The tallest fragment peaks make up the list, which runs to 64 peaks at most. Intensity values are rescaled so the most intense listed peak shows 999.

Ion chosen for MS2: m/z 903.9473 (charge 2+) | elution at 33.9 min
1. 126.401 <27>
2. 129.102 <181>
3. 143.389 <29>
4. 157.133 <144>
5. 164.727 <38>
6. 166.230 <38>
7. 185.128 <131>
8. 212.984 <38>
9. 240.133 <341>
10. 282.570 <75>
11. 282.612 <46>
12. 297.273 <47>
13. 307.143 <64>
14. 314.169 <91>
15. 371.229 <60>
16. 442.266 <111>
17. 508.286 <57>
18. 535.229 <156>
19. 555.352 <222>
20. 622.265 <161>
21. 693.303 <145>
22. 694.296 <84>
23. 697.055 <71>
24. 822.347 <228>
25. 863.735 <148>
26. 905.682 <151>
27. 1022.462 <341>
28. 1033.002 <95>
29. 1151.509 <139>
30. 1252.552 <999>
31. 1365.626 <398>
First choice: AIEKITESIEASGGNC(+57.02)K
Estimated probability: 99%
Mods: carbamidomethylation on C16
Theoretical neutral mass: 1805.8829 Da
Precursor error: -1.6 ppm
Intensity explained: 74%
From protein: Eukaryotic translation initiation factor 2 subunit alpha (SUI2, Q5AAU7)
Organism: Candida albicans
Precursor neutral mass: 1805.880 Da
Order not shown by the fragments: A1-I2, S8-I9, G13-N15, C16-K17
Peak identities: y2 307.143, y5 535.229, y6 622.265, y7 693.303, y8 822.347, y10 1022.462, y11 1151.509, y12 1252.552, y13 1365.626, b2 185.128, b3 314.169, b4 442.266, b5 555.352, y1-18 129.102, a2 157.133, int. IEK 371.229

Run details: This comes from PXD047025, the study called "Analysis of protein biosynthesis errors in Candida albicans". Species sampled: Candida albicans. Sample details: strain: T0; genotype: wild type; material: cells; medium: YPD; time: exponential phase (OD 1.0-1.5). The protease used was trypsin. The peptides were measured on Q Exactive.